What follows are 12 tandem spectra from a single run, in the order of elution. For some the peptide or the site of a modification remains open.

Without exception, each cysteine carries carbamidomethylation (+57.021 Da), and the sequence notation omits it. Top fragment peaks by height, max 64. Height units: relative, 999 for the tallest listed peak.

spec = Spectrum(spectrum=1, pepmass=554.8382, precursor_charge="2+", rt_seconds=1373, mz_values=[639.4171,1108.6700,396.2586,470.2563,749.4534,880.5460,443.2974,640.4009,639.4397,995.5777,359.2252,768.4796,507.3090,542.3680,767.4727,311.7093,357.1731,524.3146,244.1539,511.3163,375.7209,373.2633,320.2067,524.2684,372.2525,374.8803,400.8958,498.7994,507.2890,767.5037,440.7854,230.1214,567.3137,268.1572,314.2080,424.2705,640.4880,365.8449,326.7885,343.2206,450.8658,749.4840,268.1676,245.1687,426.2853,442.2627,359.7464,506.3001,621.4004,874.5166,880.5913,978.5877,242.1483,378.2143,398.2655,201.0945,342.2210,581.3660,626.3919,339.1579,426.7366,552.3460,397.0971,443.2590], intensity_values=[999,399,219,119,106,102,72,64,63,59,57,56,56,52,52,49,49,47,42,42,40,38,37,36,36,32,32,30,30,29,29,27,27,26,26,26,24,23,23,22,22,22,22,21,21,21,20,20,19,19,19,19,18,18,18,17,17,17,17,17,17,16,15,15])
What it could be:
1. LDIQPVAKPK, 0.99
Order taken from the database: A7-K10
Identified fragments:
639.4171 y6
1108.6700 prec
396.2586 PVAK internal
470.2563 b4
880.5460 y8
443.2974 y4
995.5777 y9
542.3680 y5
767.4727 y7
357.1731 DIQ internal
320.2067 y6++
440.7854 y8++
567.3137 b5
314.2080 a3
442.2627 a4
242.1483 IQ internal

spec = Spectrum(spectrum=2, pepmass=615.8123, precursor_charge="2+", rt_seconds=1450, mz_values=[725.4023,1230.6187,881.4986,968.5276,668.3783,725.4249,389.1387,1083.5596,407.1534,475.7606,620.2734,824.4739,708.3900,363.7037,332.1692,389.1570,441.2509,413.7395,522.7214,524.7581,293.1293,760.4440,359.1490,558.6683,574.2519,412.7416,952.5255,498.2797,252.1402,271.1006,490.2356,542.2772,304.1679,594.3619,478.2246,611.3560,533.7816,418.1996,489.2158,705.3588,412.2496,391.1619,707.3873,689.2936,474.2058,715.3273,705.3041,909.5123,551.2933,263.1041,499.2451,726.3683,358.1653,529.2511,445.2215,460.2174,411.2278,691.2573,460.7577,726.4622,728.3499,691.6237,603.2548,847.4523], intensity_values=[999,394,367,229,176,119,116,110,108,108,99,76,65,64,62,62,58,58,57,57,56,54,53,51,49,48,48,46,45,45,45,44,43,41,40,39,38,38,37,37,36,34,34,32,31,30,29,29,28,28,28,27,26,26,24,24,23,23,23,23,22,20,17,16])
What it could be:
1. FDSGVGGLSVHR, 0.99
Order taken from the database: S9-R12
Identified fragments:
725.4023 y7
1230.6187 prec
881.4986 y9
968.5276 y10
668.3783 y6
389.1387 b4-H2O
1083.5596 y11
407.1534 b4
475.7606 y10-H2O++
620.2734 b7
824.4739 y8
708.3900 y7-NH3
441.2509 y9++
412.7416 y8++
498.2797 y4
542.2772 y11++
611.3560 y5
707.3873 y7-H2O
715.3273 b8-H2O
263.1041 b2

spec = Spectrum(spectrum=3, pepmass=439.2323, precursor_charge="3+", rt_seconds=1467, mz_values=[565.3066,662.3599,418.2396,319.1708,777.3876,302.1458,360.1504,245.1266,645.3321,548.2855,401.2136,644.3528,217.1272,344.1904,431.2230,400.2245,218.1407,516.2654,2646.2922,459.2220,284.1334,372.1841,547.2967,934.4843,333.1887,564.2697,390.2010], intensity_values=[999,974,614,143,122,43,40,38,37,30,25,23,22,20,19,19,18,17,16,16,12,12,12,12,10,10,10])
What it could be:
1. EPGRVDPFVSGR, 0.90
Order taken from the database: E1-V5, S10-R12
Identified fragments:
565.3066 y5
662.3599 y6
418.2396 y4
319.1708 y3
777.3876 y7
302.1458 y3-NH3
245.1266 PF internal
645.3321 y6-NH3
548.2855 y5-NH3
401.2136 y4-NH3
644.3528 y6-H2O
400.2245 y4-H2O
459.2220 VDPF internal
547.2967 y5-H2O

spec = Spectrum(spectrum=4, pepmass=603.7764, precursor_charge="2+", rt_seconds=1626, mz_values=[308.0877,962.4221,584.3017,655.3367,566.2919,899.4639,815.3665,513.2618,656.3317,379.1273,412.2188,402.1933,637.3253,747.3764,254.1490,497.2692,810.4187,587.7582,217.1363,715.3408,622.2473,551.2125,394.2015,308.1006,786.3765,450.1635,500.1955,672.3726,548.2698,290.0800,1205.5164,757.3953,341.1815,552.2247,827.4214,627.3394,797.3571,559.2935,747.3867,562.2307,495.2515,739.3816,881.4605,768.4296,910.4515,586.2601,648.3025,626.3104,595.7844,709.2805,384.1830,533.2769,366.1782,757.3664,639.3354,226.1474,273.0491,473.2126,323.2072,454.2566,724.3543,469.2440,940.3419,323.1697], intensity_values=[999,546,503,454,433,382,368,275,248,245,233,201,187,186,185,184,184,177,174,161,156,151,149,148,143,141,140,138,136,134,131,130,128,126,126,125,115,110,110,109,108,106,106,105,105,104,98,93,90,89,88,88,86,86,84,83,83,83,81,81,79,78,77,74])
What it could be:
1. IMPGVSATAACE, 0.99
Order taken from the database: I1-M2, P3-V5, C11-E12
Identified fragments:
308.0877 y2
962.4221 y10
899.4639 b10
513.2618 PGVSAT internal
379.1273 y3
412.2188 PGVSA internal
254.1490 PGV internal
810.4187 b9-H2O
217.1363 a2
622.2473 y6
551.2125 y5
450.1635 y4
290.0800 y2-H2O
757.3953 b8
341.1815 PGVS internal
739.3816 b8-H2O
881.4605 b10-H2O
709.2805 y7

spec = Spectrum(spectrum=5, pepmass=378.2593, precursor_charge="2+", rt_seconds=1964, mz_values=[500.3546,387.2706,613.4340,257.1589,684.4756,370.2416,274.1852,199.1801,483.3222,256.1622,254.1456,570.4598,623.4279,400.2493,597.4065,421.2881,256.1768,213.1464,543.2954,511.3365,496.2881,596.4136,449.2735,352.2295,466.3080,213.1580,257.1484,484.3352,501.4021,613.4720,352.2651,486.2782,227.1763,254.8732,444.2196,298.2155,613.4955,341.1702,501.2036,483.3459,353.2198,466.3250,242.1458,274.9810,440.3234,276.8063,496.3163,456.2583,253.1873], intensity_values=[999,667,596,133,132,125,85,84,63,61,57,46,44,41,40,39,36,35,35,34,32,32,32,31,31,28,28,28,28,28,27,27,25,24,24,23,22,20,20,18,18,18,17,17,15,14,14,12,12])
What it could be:
1. AALLIVR, 0.99
Order taken from the database: V6-R7
Identified fragments:
500.3546 y4
387.2706 y3
613.4340 y5
257.1589 y2-NH3
684.4756 y6
370.2416 y3-NH3
274.1852 y2
199.1801 LL-CO internal
483.3222 y4-NH3
256.1622 b3
256.1768 y2-H2O
596.4136 y5-NH3
213.1580 IV internal
227.1763 LL internal

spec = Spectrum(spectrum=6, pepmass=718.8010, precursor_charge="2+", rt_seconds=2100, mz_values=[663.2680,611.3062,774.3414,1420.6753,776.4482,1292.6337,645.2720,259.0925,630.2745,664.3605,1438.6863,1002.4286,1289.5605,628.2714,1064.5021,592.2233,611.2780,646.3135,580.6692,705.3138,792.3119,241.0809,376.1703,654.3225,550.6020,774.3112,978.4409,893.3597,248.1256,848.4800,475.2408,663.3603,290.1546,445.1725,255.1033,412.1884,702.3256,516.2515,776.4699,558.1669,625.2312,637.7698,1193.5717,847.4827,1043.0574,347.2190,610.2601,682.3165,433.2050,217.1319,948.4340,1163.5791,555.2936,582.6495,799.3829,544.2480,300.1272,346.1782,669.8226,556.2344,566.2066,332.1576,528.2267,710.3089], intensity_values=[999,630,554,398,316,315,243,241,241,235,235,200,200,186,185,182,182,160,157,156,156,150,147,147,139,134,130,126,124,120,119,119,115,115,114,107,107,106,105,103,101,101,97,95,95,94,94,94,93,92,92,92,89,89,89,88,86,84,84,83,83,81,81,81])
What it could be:
1. AGGNPFTEPMTDAE, 0.99
Order taken from the database: A1-N4, P5-F6, T11-A13
Identified fragments:
663.2680 y6
774.3414 b8
1002.4286 b10
1289.5605 b13
628.2714 b7-NH3
792.3119 y7
774.3112 y7-H2O
893.3597 y8
445.1725 PMTD internal
544.2480 b6
300.1272 b4
346.1782 PFT internal
566.2066 y5

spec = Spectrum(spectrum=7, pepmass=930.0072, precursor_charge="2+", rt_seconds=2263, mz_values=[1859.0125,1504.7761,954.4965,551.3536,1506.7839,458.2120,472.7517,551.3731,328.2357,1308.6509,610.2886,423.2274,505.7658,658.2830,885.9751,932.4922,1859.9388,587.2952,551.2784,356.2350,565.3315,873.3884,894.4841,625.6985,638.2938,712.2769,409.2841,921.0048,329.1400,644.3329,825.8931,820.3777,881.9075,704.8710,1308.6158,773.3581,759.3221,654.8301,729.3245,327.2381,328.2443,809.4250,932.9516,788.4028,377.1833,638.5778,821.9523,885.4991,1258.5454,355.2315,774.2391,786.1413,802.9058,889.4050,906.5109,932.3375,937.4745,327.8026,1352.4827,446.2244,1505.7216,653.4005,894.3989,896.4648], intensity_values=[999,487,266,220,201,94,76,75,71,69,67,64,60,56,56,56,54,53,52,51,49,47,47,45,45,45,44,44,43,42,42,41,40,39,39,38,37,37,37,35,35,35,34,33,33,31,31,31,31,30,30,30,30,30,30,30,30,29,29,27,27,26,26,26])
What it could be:
1. ALGLPVPEQPRPASVEQA, 0.75
Identified fragments:
1504.7761 y14
954.4965 y9
551.3536 b6
1308.6509 y12
885.9751 y17-NH3++
551.2784 PVPEQ internal
894.4841 y17++
921.0048 prec-H2O++
654.8301 y12++
327.2381 a4
809.4250 y15++
355.2315 b4
937.4745 y9-NH3
446.2244 y4

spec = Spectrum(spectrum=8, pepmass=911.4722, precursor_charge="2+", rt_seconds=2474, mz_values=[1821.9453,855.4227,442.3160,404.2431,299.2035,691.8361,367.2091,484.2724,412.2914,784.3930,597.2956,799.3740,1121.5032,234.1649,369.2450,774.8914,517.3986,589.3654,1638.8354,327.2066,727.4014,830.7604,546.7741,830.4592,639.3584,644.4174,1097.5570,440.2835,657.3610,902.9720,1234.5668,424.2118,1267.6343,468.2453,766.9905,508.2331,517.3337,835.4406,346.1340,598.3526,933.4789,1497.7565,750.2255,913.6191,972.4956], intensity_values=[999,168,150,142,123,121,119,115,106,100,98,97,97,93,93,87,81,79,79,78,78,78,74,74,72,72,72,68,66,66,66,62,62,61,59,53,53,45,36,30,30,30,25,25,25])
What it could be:
1. LAAAIDATFGGMDALKEK, 0.80
Identified fragments:
1821.9453 prec
404.2431 y3
691.8361 y13++
412.2914 a5
774.8914 y15-H2O++
327.2066 b4
727.4014 b8
440.2835 b5
902.9720 prec-NH3++
1234.5668 b13
1267.6343 y12
517.3337 y4

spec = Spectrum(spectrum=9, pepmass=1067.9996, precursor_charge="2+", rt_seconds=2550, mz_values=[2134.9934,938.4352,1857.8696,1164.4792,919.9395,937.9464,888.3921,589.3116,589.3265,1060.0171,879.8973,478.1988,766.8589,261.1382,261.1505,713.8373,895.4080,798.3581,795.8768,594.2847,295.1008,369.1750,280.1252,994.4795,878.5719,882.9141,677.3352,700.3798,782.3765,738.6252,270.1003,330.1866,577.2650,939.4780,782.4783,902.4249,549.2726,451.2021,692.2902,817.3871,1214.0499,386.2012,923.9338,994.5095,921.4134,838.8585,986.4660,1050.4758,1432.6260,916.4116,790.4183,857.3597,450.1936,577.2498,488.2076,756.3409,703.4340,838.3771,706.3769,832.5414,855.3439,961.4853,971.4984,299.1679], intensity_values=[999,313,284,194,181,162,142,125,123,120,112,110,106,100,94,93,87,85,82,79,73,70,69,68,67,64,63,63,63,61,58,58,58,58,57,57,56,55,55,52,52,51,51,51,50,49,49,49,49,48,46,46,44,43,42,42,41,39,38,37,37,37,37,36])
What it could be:
1. GGEAYVDYAHTPDGLQTVLE, 0.75
Identified fragments:
2134.9934 prec
1164.4792 b11
937.9464 b18++
888.3921 b17++
589.3265 y5
879.8973 b17-NH3++
478.1988 b5
713.8373 y13-NH3++
994.4795 b19++
577.2650 b6
902.4249 y16-NH3++
549.2726 a6
692.2902 b7
855.3439 b8
971.4984 y9

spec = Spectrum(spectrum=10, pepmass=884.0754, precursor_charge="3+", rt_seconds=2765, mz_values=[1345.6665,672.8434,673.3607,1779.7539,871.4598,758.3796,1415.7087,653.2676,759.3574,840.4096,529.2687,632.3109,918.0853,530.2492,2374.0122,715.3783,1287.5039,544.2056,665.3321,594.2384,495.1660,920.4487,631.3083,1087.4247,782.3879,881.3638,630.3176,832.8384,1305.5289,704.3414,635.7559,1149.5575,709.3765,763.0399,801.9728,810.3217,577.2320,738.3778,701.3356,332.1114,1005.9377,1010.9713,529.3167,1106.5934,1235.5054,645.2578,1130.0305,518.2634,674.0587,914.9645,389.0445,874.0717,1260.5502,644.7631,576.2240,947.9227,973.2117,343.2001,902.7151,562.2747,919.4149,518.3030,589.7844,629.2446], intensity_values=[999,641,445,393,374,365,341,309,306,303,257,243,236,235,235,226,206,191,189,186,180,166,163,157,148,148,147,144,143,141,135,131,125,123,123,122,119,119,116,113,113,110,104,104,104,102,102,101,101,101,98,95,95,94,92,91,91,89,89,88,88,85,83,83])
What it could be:
1. YDDTVDTYNFAPVNYIQTPQER isolated at M+1, 0.65
2. YDDTVDTYNFAPVN[Deamidated]YIQTPQER, 0.20
Identified fragments for the leading candidate:
672.8434 y11++
871.4598 y7
758.3796 y6
1415.7087 y12
529.2687 y4
715.3783 PVNYIQ internal
1287.5039 b11-H2O
594.2384 b5
495.1660 b4
920.4487 y15++
1087.4247 b9
630.3176 y5
1305.5289 b11
810.3217 b7
577.2320 b5-H2O isotope
576.2240 b5-H2O

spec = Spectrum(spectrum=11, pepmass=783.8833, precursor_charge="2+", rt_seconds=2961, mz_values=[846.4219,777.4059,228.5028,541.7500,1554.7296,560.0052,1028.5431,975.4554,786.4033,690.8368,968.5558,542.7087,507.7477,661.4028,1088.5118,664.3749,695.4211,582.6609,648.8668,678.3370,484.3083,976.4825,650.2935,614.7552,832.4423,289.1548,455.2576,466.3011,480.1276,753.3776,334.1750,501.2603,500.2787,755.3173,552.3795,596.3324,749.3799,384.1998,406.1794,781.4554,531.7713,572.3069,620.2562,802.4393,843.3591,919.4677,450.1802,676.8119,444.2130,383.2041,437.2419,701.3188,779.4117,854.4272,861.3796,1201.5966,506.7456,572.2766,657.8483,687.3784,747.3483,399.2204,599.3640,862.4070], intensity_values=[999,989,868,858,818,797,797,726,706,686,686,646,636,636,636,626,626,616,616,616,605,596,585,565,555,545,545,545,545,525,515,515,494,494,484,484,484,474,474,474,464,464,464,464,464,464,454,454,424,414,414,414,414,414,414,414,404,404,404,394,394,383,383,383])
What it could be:
1. SVFADAGAVVVTHYM, 0.75
Identified fragments:
690.8368 y13++
976.4825 y9
650.2935 y5
334.1750 b3
919.4677 y8
450.1802 y3
701.3188 b8-H2O

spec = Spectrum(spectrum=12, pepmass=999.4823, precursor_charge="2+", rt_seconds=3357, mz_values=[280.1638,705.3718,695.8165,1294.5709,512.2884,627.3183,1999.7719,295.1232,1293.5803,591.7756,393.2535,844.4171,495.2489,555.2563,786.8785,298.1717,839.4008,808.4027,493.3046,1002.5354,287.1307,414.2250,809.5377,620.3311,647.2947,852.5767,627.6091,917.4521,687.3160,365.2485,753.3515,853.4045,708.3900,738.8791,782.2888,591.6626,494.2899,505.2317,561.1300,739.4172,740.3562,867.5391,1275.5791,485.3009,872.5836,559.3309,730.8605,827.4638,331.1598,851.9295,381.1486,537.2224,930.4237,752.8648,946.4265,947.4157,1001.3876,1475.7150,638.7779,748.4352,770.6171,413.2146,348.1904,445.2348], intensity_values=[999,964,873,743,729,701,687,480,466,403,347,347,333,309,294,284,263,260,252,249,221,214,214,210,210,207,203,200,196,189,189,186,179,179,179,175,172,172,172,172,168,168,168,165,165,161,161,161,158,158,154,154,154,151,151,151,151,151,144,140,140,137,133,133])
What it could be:
1. MPAIVDPDGPDGQPISIFE, 0.90
Order taken from the database: M1-I4, P7-D8, G9-Q13, P14-I15, S16-I17, F18-E19
Identified fragments:
705.3718 y6
512.2884 b5
627.3183 b6
295.1232 y2
1293.5803 b13
495.2489 y4
839.4008 b8
1275.5791 b13-H2O
413.2146 b4
348.1904 SIF internal

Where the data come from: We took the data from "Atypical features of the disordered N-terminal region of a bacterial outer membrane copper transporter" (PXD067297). Material from Caulobacter vibrioides NA1000 was analysed. Sample conditions: strain: NA1000; medium: PYE. Peptides were produced with trypsin as the protease. Analysis was carried out on timsTOF Pro.